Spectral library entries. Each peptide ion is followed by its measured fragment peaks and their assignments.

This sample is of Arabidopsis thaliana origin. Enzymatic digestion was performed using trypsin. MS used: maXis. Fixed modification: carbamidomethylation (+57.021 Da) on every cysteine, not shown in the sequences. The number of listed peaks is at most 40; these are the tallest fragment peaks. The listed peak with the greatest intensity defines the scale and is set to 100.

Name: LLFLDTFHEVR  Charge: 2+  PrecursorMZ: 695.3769
227.176 27 b_2
230.076 16
233.164 15
244.165 14
262.139 27
274.188 15 y_2
358.139 16
366.184 14
374.240 27 b_3
403.227 16 y_3
423.227 15
470.257 17
508.760 23 y_8(2+)
514.258 15
521.287 17
540.284 28 y_4
582.293 36 y_9(2+)
596.299 14
609.318 24
617.294 14
680.359 73
687.358 34 y_5
691.289 23
693.320 16
693.394 23
697.431 43
788.403 60 y_6
790.351 15
802.368 40
827.424 58
846.467 15
894.474 18
903.426 100 y_7
928.430 14
938.459 16
955.483 14
1016.513 64 y_8
1069.525 14
1163.578 93 y_9
1184.556 30
Match confidence: secure, 99%

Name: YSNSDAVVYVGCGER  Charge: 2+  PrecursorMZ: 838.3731
361.182 5 y_3
365.145 4 b_3
388.145 6 NSDA internal
452.177 6 b_4
475.177 4
487.214 5
521.211 8 y_4
549.192 4 b_5-18
550.180 4 b_5-17
556.235 4
557.219 7
567.203 11 b_5
574.245 7
578.234 53 y_5
620.220 14
638.240 12 b_6
673.312 4
677.302 34 y_6
692.289 9
702.271 7
709.313 7 a_7
719.298 5 b_7-18
720.283 16 b_7-17
737.310 16 b_7
737.913 5
746.922 22
819.354 9 b_8-17
829.365 5 precursor-18(2+)
830.450 4
836.379 11 b_8
840.366 98 y_7
841.479 9
939.435 100 y_8
999.441 6 b_9
1038.503 43 y_9
1109.539 28 y_10
1180.693 9
1224.567 17 y_11
1311.598 14 y_12
1425.642 5 y_13
Match confidence: secure, 99%

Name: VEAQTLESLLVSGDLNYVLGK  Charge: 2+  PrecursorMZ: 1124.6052
230.115 19 QT internal
262.141 11
317.217 21 y_3
389.182 20
416.285 20 y_4
446.257 15
575.278 15
590.321 12
632.329 18
672.315 11
759.386 12
760.415 12
771.380 22 b_7
780.448 17
781.373 10
888.876 16
921.496 11 y_8
932.487 21
953.503 14 b_9-18
954.923 20
958.398 9
971.503 19 b_9
977.469 10
978.529 28 y_9
1010.551 16 y_19(2+)
1020.509 14
1040.508 13
1063.052 9
1065.557 100 y_10
1079.218 10
1084.588 29 b_10
1115.033 21
1115.583 32
1132.579 16
1164.629 51 y_11
1184.676 9
1271.707 13
1477.806 12 y_14
1606.865 17 y_15
1648.765 15
Match confidence: secure, 99%